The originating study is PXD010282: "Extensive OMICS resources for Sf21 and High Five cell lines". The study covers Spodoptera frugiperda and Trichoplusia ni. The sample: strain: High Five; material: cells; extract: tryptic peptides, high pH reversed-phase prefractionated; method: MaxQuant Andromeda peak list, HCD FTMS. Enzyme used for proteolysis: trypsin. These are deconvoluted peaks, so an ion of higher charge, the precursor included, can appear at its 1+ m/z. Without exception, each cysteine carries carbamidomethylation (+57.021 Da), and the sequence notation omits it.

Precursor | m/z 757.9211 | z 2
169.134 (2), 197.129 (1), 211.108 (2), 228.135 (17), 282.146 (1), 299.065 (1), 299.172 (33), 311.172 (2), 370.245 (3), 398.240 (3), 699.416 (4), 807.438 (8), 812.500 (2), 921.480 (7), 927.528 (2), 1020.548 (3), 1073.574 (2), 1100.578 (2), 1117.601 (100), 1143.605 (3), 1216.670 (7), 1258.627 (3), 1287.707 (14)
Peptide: VQAVPVNPTSFVTR (90%)
PTMs: none
Calculated mass: 1513.8253 Da
Matched intensity: 93%
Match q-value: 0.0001
Precursor neutral mass: 1513.828 Da
Assignments: {"1117.601": "y10", "299.172": "b3", "228.135": "b2", "1287.707": "y12", "807.438": "y7", "921.480": "y8", "1216.670": "y11", "370.245": "a4", "1020.548": "y9", "398.240": "b4", "1100.578": "y10-NH3", "311.172": "internal PVN", "211.108": "b2-NH3", "169.134": "internal VP-CO", "197.129": "internal VP", "282.146": "b3-NH3"}